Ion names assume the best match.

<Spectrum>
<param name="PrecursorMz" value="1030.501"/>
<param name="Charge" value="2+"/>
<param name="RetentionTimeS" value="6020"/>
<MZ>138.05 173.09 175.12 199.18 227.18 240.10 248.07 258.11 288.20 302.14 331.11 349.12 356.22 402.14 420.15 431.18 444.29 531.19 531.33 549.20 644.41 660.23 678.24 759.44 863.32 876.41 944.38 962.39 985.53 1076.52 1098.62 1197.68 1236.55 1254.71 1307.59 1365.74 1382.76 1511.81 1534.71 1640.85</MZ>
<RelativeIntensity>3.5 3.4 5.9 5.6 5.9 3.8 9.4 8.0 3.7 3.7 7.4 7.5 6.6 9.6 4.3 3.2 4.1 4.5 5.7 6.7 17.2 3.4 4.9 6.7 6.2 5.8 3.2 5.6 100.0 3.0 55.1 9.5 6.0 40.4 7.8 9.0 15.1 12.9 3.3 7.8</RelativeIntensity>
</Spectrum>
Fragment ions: y1 at 175.12, y2 at 288.20, y4 at 444.29, y5 at 531.33, y6 at 644.41, y7 at 759.44, y9 at 985.53, y10 at 1098.62, y11 at 1197.68, y12 at 1254.71, y13 at 1382.76, y14 at 1511.81, y15 at 1640.85, b2 at 248.07, b3 at 349.12, b4 at 420.15, b5 at 549.20, b6 at 678.24, b8 at 863.32, b9 at 962.39, y13-NH3 at 1365.74, b3-H2O at 331.11, b4-H2O at 402.14, b5-H2O at 531.19, b6-H2O at 660.23, b9-H2O at 944.38, internal TA at 173.09, internal EQ-H2O at 240.10, internal EQ at 258.11, internal TAE at 302.14, internal TAEE at 431.18
Rank 1: SC(+57.02)TAEEQGVLPEDLSGVIR
How sure: confident, 99%
Alternatives: nothing close
Chemical formula: C85H142N24O33S
Monoisotopic mass: 2058.9892 Da
Backbone bonds with an ion: 15 of 18
Source protein: Guanine nucleotide-binding protein G(i) subunit alpha-2 (GNAI2, F6RQC9)
Taxon: Bos taurus

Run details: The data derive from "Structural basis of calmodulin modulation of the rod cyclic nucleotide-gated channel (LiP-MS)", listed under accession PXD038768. Taxon: Bos taurus. Recorded for this sample: material: rod outer segment membranes. Enzyme used for proteolysis: trypsin. Spectra were recorded on Orbitrap Exploris 480 using HCD fragmentation.